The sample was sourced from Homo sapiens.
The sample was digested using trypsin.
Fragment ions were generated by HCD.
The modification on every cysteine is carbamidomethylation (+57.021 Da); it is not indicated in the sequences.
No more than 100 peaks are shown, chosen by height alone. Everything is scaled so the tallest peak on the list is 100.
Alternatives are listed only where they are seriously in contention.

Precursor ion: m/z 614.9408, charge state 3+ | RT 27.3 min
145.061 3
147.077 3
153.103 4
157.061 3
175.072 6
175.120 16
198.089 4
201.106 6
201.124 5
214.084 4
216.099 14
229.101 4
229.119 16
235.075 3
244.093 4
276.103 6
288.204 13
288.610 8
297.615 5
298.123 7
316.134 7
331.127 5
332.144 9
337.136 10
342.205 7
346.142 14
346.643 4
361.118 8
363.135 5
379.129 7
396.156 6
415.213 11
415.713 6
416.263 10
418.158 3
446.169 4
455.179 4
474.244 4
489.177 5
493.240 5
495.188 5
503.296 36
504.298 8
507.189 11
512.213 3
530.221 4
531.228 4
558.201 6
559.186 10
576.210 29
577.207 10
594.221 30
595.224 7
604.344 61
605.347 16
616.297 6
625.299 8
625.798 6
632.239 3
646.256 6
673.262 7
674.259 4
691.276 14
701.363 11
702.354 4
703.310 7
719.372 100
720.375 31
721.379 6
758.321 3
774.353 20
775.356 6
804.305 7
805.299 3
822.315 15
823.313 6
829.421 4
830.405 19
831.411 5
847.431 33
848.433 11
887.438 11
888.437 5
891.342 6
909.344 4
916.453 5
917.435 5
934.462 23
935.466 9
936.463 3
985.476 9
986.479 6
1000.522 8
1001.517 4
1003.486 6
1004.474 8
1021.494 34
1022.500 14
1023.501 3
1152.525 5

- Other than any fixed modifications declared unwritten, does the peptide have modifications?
  Yes; oxidation on M4.

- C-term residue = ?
  Arginine [R].

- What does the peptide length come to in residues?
  The peptide is 17 residues long.

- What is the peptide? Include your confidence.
  #1 SGSM[Oxidation]QSPMSSQDTSQLR (99%)

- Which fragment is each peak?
  719.372 [y6], 604.344 [y5], 503.296 [y4], 1021.494 [y9], 847.431 [y7], 720.375 [y6 isotope], 594.221 [b6], 576.210 [b6-H2O], 934.462 [y8], 830.405 [y7-NH3], 605.347 [y5 isotope], 175.120 [y1], 822.315 [b8], 1022.500 [y9 isotope], 691.276 [b7], 216.099 [int(QS)], 288.204 [y2], 848.433 [y7 isotope], 701.363 [y6-H2O], 507.189 [b5], 415.213 [y7-H2O++], 416.263 [y3], 935.466 [y8 isotope], 1004.474 [y9-NH3], 625.299 [y11++], 504.298 [y4 isotope], 361.118 [b4-H2O], 298.123 [int(SPM-H2O)], 316.134 [int(SPM)], 804.305 [b8-H2O], 595.224 [b6 isotope], 379.129 [b4], 673.262 [b7-H2O], 201.106 [int(PM-CO)], 891.342 [b9-H2O], 1003.486 [y9-H2O], 823.313 [b8 isotope], 276.103 [int(M[Oxidation]Q)], 625.798 [y11++ isotope], 415.713 [y7-H2O++ isotope], 646.256 [int(PMSSQD)], 721.379 [y6 2nd isotope], 175.072 [int(SS)], 363.135 [int(SM[Oxidation]Q)], 831.411 [y7-NH3 isotope], 916.453 [y8-H2O], 331.127 [int(SQD)], 917.435 [y8-NH3], 489.177 [b5-H2O], 909.344 [b9], 829.421 [y7-H2O], 530.221 [b6-CH4SO], 244.093 [int(QD)], 214.084 [b3-H2O], 198.089 [int(QS-H2O)], 531.228 [int(PMSSQ)], 229.101 [int(PM)], 157.061 [int(SS-H2O)], 418.158 [int(SSQD)], 235.075 [int(SM[Oxidation])], 147.077 [int(SS-CO)], 758.321 [b8-CH4SO], 936.463 [y8 2nd isotope], 1023.501 [y9 2nd isotope], 145.061 [b2]

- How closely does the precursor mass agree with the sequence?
  Theoretical m/z 614.9367; mass error +6.6 ppm.

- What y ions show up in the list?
  y1, y2, y3, y4, y5, y6, y7, y8, y9 and y11.